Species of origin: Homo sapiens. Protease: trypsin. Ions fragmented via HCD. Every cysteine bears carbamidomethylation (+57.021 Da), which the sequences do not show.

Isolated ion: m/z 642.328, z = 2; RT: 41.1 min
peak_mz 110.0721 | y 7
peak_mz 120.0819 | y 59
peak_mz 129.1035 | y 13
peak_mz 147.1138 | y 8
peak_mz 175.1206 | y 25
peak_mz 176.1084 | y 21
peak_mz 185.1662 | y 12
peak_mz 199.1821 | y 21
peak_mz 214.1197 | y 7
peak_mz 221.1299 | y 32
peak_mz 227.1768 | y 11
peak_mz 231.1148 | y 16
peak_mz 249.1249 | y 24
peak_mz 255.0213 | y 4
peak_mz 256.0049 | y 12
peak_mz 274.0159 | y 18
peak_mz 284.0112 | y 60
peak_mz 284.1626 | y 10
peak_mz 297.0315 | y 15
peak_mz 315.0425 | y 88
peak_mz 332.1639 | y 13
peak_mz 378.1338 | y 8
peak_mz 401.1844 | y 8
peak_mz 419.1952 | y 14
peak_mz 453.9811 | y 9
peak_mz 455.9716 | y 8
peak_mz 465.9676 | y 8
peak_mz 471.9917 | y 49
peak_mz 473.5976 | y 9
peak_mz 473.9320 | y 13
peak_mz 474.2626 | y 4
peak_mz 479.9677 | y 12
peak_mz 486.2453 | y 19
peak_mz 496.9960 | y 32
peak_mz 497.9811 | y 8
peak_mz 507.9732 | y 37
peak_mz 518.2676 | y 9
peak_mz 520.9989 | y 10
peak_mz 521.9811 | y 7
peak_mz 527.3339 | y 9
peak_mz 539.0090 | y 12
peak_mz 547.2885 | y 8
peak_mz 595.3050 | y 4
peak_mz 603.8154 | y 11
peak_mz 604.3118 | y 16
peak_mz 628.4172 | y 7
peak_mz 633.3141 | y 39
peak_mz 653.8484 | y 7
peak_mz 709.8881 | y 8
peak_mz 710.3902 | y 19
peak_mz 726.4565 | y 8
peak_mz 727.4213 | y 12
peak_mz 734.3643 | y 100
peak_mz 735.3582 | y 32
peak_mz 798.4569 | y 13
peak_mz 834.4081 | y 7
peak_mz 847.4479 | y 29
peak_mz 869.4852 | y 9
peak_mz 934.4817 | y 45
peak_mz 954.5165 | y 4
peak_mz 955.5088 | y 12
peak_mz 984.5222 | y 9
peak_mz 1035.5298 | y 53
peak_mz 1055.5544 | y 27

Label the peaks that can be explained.
y1: 175.1206
y4: 486.2453
y5: 633.3141
y6: 734.3643
y7: 847.4479
y8: 934.4817
y9: 1035.5298
y9++: 518.2676
b2: 249.1249
b2-H2O: 231.1148
b3-H2O: 332.1639
b4-H2O: 419.1952
a2: 221.1299
imm H: 110.0721
imm F: 120.0819

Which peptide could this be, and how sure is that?
FTTSITFSSHR (99%)

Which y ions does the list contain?
y1, y4, y5, y6, y7, y8 and y9.

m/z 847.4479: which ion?
The signal at m/z 847.4479 is annotated y7: the last 7 residues (ITFSSHR), charge 1+.

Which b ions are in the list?
b2.